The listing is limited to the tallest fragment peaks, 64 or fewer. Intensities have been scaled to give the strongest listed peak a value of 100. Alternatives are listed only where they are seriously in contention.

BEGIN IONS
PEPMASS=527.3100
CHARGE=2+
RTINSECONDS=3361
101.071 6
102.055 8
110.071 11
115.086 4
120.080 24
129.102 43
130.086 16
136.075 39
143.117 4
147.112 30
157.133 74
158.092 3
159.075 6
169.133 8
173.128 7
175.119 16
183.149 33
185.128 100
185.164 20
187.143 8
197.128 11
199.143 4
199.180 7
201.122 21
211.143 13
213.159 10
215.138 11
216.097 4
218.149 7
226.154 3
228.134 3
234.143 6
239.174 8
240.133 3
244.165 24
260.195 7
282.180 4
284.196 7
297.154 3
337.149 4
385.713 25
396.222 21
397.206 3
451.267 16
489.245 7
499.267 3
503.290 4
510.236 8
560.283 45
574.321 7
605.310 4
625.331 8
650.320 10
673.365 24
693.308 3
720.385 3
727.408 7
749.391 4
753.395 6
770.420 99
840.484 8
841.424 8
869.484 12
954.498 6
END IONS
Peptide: AIVPIANMPK
Chance of being right: 99%
Modifications: none | Calculated mass: 1052.6052 Da | Intensity explained: 66% | Bond coverage: 7 of 9 | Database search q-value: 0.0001 | Protein match: DNA repair protein RadA (radA, Q9KPM4) | Neutral mass: 1052.605 Da | Residues whose order the peaks leave open: A1-I2, N7-M8
Explained peaks: 129.102 (y(1)-H2O), 130.086 (y(1)-NH3), 147.112 (y(1)), 157.133 (a(2)), 169.133 (int. VP-CO), 183.149 (int. PI-CO), 185.128 (b(2)), 185.164 (int. IV-CO), 197.128 (int. VP), 211.143 (int. PI), 213.159 (int. IV), 226.154 (y(2)-H2O), 244.165 (y(2)), 282.180 (int. PIA), 284.196 (b(3)), 385.713 (y(7)^2), 396.222 (int. PIAN), 489.245 (y(4)), 560.283 (y(5)), 673.365 (y(6)), 753.395 (y(7)-NH3), 770.420 (y(7)), 869.484 (y(8))

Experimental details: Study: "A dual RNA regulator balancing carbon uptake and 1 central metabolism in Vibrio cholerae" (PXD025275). Taxon: Vibrio cholerae O1 biovar El Tor str. N16961. Sample details: material: cell lysate immunoprecipitate; genotype: wild type with SPA-tagged vcdP over-expression plasmid; treatment: anti-FLAG pull-down; medium: LB; time: mid-log phase. Peptides were generated by digestion with trypsin. Instrument: Q Exactive Plus, HCD.